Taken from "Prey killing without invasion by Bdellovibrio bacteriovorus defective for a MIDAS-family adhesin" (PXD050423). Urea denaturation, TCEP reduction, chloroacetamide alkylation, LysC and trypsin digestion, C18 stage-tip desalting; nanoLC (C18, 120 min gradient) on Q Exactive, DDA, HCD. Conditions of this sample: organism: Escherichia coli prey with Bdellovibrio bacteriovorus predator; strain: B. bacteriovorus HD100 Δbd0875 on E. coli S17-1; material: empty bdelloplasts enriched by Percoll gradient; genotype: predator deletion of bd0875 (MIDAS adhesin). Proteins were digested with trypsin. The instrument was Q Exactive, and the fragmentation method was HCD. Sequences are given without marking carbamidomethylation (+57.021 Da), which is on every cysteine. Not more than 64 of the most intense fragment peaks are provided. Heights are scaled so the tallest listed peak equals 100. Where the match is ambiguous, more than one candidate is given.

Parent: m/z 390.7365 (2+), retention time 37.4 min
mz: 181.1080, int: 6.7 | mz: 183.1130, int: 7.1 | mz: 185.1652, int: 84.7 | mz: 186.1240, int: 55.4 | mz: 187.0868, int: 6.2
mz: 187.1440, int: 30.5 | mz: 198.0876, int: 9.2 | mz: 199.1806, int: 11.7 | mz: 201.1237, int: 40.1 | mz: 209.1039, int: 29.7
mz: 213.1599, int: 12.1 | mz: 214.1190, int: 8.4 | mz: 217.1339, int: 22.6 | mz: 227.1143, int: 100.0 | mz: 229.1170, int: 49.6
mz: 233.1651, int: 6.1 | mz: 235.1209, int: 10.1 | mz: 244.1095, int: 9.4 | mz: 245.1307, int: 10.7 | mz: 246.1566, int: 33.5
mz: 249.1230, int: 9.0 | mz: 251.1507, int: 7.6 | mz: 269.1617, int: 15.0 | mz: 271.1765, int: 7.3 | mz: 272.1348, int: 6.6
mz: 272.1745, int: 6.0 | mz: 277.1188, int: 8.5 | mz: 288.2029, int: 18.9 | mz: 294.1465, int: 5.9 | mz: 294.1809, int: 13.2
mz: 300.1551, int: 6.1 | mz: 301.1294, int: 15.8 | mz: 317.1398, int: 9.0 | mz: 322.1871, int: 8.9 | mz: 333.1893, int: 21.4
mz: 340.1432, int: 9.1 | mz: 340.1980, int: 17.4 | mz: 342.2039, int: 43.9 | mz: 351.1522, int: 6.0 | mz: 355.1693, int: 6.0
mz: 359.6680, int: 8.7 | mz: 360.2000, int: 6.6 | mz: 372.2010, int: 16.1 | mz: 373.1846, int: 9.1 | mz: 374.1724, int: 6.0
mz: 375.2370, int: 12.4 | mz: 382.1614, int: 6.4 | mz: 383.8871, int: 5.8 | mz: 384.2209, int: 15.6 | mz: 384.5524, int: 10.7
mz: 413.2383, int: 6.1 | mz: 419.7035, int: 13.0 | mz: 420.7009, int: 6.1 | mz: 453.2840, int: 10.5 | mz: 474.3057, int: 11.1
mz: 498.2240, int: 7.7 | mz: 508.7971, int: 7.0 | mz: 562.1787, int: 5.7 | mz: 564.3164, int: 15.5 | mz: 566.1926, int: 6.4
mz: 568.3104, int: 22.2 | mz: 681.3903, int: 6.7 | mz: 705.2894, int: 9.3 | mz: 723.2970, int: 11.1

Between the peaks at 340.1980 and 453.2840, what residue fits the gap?
The peaks are 113.0860 apart, matching leucine or isoleucine (L/I) with residue mass 113.0841.

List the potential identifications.
VLDLIAH (near certain)

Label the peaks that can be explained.
227.1143,y2 +AH
340.1980,y3 +I
453.2840,y4 +L
568.3104,y5 +D
681.3903,y6 +L
213.1599,b2 +VL
209.1039,y2-H2O
322.1871,y3-H2O
185.1652,a2
342.2039,int. LDL
413.2383,int. DLIA

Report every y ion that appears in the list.
y2, y3, y4, y5 and y6.

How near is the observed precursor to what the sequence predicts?
The theoretical m/z is 390.7343, which gives an error of +5.5 ppm.